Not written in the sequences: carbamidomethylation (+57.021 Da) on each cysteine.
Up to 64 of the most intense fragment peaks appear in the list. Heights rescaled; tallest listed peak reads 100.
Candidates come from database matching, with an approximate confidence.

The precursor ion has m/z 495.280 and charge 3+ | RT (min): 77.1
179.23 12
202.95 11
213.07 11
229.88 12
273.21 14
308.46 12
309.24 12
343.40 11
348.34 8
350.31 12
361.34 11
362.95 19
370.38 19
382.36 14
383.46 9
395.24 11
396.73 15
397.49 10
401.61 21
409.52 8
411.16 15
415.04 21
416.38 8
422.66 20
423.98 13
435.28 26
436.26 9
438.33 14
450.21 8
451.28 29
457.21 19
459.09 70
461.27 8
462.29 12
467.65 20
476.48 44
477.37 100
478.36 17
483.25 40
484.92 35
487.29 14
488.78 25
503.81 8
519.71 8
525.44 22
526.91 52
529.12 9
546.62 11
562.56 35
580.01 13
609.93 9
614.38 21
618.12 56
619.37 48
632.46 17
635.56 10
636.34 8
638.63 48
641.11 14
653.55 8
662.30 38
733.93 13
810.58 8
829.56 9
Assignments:
526.91	y10^2
638.63	y6
483.25	y9^2
662.30	y13^2
562.56	y11^2
525.44	y5
614.38	b6-18
370.38	y7^2
632.46	b6
641.11	b12^2
423.98	b8^2
361.34	b3
Call: CSLASLLTIALHGK
ID confidence: 0.99
Mods: only the fixed ones | Elemental formula: C65H114N18O19S | Explained intensity: 26% | Bond coverage: 9 of 13 | Source protein: Plexin-D1 (Plxnd1, Q3UH93) | Residues: 1442-1455 | Organism: Mus musculus | Precursor neutral mass: 1482.818 Da | Residues whose order the peaks leave open: S2-L3, A10-H12, G13-K14

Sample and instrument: Material from Mus musculus was analysed. Recorded for this sample: run type: fraction series; material: brain; extract: whole proteome, in-gel tryptic digest; fraction: 2. Proteolysis was carried out with trypsin. For these measurements the instrument was LTQ Orbitrap and fragmentation was done by CID. Fragment masses are of low resolution, good to about 0.5 m/z.